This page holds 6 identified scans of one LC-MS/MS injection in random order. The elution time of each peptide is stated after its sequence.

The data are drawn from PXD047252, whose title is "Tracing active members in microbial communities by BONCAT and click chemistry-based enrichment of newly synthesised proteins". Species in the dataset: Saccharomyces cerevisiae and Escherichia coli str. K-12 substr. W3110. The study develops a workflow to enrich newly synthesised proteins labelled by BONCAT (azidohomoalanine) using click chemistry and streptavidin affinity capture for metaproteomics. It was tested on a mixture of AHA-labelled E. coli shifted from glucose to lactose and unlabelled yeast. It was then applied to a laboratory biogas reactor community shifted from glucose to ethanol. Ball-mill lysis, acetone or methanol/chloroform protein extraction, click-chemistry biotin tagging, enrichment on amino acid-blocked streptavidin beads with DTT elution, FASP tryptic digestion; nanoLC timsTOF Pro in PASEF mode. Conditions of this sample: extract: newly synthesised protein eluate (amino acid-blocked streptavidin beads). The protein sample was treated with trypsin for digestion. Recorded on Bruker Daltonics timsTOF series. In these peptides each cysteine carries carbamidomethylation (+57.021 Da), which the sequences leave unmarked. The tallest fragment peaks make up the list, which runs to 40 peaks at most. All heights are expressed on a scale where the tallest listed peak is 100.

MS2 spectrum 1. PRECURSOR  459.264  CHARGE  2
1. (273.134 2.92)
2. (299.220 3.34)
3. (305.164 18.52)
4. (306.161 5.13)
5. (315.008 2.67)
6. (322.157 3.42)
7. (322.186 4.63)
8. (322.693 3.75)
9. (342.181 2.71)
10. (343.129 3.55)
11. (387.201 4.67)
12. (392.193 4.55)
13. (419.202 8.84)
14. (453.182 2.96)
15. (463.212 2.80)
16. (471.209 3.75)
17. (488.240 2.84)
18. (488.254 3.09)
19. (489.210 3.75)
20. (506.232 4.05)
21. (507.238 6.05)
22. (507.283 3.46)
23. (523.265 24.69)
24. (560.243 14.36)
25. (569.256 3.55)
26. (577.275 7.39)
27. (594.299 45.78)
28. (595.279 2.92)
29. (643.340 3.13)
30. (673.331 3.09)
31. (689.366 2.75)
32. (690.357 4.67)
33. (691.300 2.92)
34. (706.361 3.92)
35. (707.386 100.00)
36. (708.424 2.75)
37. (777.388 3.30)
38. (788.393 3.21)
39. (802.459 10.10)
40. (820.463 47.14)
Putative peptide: PLIASNFR - confident, 99%
Explained peaks:
m/z 707.386: y6
m/z 820.463: y7
m/z 594.299: y5
m/z 523.265: y4
m/z 305.164: y2-NH3
m/z 802.459: y7-H2O
m/z 419.202: y3-NH3
m/z 577.275: y5-NH3
m/z 690.357: y6-NH3
m/z 322.186: y2
m/z 506.232: y4-NH3
m/z 689.366: y6-H2O
RT (min): 40.6

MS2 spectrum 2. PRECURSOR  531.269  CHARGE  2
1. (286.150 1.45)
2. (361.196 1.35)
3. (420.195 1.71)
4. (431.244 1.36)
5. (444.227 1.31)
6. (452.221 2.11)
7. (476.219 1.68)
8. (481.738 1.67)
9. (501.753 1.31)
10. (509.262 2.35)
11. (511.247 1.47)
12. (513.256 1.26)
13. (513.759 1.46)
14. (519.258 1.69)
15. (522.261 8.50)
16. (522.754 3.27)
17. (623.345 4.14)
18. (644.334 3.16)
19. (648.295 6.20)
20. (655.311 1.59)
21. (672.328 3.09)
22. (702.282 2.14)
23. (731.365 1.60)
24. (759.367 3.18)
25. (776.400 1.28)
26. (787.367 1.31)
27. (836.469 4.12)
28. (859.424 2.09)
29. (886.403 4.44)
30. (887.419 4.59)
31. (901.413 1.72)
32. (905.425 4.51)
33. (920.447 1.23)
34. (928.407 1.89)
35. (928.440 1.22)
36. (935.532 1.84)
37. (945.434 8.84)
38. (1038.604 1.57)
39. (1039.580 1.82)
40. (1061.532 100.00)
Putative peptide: VGTREESQR - confident, 99%
Explained peaks:
m/z 1061.532: p
m/z 945.434: y8-NH3
m/z 522.261: p-H2O++
m/z 648.295: y5
m/z 887.419: b8
m/z 522.754: p-NH3++
m/z 759.367: b7
m/z 644.334: a6
m/z 672.328: b6
m/z 859.424: a8
m/z 519.258: y4
m/z 481.738: y8++
m/z 731.365: a7
m/z 655.311: b6-NH3
m/z 286.150: y2-NH3
m/z 444.227: y7-H2O++
m/z 787.367: y6-NH3
RT (min): 14.5

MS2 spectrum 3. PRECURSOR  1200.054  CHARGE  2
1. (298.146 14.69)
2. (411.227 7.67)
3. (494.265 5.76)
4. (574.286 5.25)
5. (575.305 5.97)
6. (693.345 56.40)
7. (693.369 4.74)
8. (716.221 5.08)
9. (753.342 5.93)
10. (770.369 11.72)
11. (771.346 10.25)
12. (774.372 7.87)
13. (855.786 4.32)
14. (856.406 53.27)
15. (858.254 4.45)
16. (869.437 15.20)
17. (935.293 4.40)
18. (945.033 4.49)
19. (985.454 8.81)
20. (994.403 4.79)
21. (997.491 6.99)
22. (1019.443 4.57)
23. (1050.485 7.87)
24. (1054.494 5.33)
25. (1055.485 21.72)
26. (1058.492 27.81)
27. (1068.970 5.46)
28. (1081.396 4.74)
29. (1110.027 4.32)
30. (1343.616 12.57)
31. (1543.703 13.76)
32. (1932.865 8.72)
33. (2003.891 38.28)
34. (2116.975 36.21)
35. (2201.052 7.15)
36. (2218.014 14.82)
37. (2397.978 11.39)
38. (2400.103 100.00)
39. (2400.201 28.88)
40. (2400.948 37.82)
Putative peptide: IEDGINQVQCSVAEYPEAITY - confident, 99%
Explained peaks:
m/z 693.345: y6
m/z 856.406: y7
m/z 2003.891: b18
m/z 2116.975: b19
m/z 869.437: b8
m/z 2218.014: b20
m/z 1543.703: b14
m/z 1343.616: b12
m/z 770.369: b7
m/z 985.454: y8
m/z 1932.865: b17
m/z 997.491: b9
m/z 753.342: b7-NH3
RT (min): 45.3

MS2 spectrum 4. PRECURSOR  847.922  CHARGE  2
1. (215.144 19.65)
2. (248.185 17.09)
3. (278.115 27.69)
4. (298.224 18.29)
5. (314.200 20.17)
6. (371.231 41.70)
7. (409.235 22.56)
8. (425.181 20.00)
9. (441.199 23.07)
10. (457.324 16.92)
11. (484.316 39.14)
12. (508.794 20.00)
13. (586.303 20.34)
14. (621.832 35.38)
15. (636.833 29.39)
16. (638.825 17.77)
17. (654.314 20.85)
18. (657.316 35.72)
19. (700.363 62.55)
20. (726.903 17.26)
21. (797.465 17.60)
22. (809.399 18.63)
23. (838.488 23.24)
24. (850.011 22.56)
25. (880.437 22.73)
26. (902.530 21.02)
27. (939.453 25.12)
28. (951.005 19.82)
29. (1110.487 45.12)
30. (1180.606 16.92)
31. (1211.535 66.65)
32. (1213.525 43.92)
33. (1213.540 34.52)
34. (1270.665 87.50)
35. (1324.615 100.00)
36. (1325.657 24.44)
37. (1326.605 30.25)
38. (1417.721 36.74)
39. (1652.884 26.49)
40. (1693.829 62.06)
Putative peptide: GSLLLTDDAREVFQM - confident, 99%
Explained peaks:
m/z 1324.615: y11
m/z 1270.665: b12
m/z 1211.535: y10
m/z 700.363: b13-H2O++
m/z 1110.487: y9
m/z 371.231: b4
m/z 484.316: b5
m/z 1417.721: b13
m/z 278.115: y2
m/z 880.437: y7
m/z 586.303: b11++
m/z 425.181: y3
m/z 809.399: y6
RT (min): 46.2

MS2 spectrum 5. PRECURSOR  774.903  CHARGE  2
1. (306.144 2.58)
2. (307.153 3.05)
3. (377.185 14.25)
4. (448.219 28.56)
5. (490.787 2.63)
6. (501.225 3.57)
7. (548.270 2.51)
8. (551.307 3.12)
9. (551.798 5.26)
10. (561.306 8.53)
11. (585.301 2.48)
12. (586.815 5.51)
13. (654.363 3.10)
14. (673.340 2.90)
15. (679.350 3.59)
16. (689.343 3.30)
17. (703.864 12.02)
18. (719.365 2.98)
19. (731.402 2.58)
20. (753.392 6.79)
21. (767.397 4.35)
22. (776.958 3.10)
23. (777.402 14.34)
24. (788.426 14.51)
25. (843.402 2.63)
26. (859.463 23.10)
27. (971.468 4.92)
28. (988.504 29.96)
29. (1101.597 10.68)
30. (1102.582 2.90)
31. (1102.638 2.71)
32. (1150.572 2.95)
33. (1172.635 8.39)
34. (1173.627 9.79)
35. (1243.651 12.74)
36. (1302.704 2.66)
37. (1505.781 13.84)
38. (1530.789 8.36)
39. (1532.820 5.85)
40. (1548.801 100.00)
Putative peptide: (carb)-VYAAIEAGDKAAAQK - probable, 90%
Explained peaks:
m/z 1548.801: p
m/z 988.504: y10
m/z 448.219: b4
m/z 859.463: y9
m/z 788.426: y8
m/z 377.185: b3
m/z 1243.651: y13
m/z 703.864: y14++
m/z 1101.597: y11
m/z 561.306: b5
m/z 1172.635: y12
m/z 586.815: y12++
m/z 971.468: y10-NH3
m/z 551.307: y11++
m/z 306.144: b2
m/z 731.402: y7
RT (min): 32.3

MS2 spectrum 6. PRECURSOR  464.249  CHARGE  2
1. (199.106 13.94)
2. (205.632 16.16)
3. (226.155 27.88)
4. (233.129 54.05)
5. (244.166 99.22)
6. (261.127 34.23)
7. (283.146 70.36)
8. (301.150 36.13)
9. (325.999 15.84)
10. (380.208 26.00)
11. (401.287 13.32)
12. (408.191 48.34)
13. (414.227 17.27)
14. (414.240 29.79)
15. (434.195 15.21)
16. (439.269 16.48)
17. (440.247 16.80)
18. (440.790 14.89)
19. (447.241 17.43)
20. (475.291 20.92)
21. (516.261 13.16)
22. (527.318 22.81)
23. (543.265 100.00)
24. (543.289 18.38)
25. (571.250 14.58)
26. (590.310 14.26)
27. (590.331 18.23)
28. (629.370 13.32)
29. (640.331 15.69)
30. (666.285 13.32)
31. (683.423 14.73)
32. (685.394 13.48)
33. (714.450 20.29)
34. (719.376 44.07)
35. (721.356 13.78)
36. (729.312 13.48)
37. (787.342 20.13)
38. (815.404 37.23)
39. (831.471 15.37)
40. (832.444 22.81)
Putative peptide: PYFYLPK - probable, 90%
Explained peaks:
m/z 244.166: y2
m/z 233.129: a2
m/z 408.191: b3
m/z 261.127: b2
m/z 226.155: y2-H2O
m/z 571.250: b4
RT (min): 32.6